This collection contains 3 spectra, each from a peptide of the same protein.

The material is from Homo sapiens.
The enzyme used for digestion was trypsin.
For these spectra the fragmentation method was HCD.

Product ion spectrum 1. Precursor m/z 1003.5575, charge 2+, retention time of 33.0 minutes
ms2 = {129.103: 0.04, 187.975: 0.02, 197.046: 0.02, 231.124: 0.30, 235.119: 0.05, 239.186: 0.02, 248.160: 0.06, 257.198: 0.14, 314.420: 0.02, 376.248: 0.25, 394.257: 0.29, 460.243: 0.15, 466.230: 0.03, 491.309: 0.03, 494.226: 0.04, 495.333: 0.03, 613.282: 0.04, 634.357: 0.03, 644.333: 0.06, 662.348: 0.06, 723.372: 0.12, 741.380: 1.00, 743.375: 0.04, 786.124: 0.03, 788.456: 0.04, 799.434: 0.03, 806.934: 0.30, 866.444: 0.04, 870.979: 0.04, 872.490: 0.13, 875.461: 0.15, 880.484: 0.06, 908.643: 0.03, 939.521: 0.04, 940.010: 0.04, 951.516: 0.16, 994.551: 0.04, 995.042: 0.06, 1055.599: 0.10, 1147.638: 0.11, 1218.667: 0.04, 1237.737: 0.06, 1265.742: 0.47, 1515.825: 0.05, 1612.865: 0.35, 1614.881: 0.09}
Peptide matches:
* KKHPPAEAPVPIPPSPDTK, probability 0.99
Ion assignments:
y7: 741.380
b12: 1265.742
y16: 1612.865
y16^2: 806.934
b3: 394.257
b3-H2O: 376.248
y9: 951.516
y4: 460.243
y17^2: 875.461
b2: 257.198
y7-H2O: 723.372
y11: 1147.638
b10: 1055.599
a12: 1237.737
y2: 248.160
precursor-NH3^2: 995.042
y6: 644.333
internal HP: 235.119
y15: 1515.825
internal PPSPD: 494.226
b17-H2O^2: 870.979
b7: 788.456
precursor-H2O^2: 994.551
y18^2: 939.521
y1-H2O: 129.103
y12: 1218.667
internal PPAEA: 466.230
b4: 491.309
b2-H2O: 239.186

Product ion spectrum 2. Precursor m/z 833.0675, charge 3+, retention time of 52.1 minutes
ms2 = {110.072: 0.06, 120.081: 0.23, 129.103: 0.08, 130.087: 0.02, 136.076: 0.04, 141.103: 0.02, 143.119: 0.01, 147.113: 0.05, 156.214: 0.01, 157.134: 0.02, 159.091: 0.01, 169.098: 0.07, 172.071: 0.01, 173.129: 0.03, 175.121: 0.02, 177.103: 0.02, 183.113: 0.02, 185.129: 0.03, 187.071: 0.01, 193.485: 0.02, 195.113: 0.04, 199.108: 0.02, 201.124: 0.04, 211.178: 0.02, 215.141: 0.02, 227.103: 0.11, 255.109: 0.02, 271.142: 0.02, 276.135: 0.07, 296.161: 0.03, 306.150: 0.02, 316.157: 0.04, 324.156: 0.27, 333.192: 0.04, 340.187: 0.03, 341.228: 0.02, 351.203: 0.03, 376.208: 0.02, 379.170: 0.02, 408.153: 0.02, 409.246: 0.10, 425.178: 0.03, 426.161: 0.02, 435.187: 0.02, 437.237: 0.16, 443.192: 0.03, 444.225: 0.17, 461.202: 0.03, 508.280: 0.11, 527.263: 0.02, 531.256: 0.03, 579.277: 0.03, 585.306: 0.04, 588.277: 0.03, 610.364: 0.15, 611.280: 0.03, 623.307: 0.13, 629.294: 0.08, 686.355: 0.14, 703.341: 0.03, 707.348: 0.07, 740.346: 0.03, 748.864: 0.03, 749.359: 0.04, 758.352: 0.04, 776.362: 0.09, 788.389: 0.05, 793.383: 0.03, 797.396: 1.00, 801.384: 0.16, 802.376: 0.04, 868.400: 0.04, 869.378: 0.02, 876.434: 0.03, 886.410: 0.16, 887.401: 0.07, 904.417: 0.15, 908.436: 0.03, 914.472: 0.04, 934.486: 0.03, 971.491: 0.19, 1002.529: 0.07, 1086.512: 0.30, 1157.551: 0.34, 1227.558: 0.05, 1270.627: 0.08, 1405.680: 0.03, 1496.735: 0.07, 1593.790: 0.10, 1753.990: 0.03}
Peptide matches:
* TSQGSPAFQPPEIAN[Deamidated]GLDTFSGFK, probability 0.99
Ion assignments:
y15^2: 797.396
y11: 1157.551
y10: 1086.512
internal PPE: 324.156
immonium F: 120.081
y9: 971.491
internal PAFQ: 444.225
y7: 801.384
b9-H2O: 886.410
b9: 904.417
y6: 686.355
internal PPEIAN[Deamidated]: 623.307
internal PE: 227.103
internal PPEIA: 508.280
y15: 1593.790
b8: 776.362
y12: 1270.627
b7: 629.294
y1-H2O: 129.103
internal FQ: 276.135
internal PA: 169.098
y14: 1496.735
b9-NH3: 887.401
y15-H2O^2: 788.389
b12: 1227.558
y1: 147.113
internal PP: 195.113
y5: 585.306
b8-H2O: 758.352
y3-H2O: 333.192
y14^2 isotope: 749.359
y8: 914.472
b5: 461.202
y3: 351.203
internal PEI: 340.187
y11^2: 579.277
internal IA: 185.129
b5-H2O: 443.192
b7-H2O: 611.280
y14-NH3^2: 740.346
y14^2: 748.864
y1-NH3: 130.087
internal IA-CO: 157.134
internal PA-CO: 141.103
internal PE-CO: 199.108
internal AN[Deamidated]: 187.071

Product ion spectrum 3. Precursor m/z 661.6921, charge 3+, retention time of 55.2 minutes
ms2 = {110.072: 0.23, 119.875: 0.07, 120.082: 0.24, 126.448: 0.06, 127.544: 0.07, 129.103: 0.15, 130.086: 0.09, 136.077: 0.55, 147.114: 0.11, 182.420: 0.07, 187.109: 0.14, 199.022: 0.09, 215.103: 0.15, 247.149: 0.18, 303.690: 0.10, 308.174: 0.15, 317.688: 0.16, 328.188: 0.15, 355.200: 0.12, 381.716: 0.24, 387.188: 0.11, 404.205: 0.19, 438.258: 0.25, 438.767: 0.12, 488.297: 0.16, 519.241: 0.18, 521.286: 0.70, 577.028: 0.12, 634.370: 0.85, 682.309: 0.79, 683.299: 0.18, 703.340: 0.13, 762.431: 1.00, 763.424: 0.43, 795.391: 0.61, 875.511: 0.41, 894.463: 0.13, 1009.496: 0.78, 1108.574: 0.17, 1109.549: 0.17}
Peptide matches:
* [Acetyl]-HKNVIQLVDVLYNEEK, probability 0.99
Ion assignments:
b6: 762.431
b5: 634.370
y5: 682.309
y8: 1009.496
b4: 521.286
y6: 795.391
immonium Y: 136.077
b7: 875.511
b7^2: 438.258
b6^2: 381.716
immonium H: 110.072
b3-H2O: 404.205
y4: 519.241
y9: 1108.574
b5^2: 317.688
b2: 308.174
internal LVD: 328.188
internal VD: 215.103
y1-H2O: 129.103
internal VD-CO: 187.109
y7: 894.463
y3-H2O: 387.188
y1: 147.114
y1-NH3: 130.086

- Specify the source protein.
  Serine/threonine-protein kinase STK11 (STK11, Q15831).

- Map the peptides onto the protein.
  HKNVIQLVDVLYNEEK (107-122), TSQGSPAFQPPEIANGLDTFSGFK (212-235), KKHPPAEAPVPIPPSPDTK (311-329).

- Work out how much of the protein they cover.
  Coverage 14% (59/433 residues).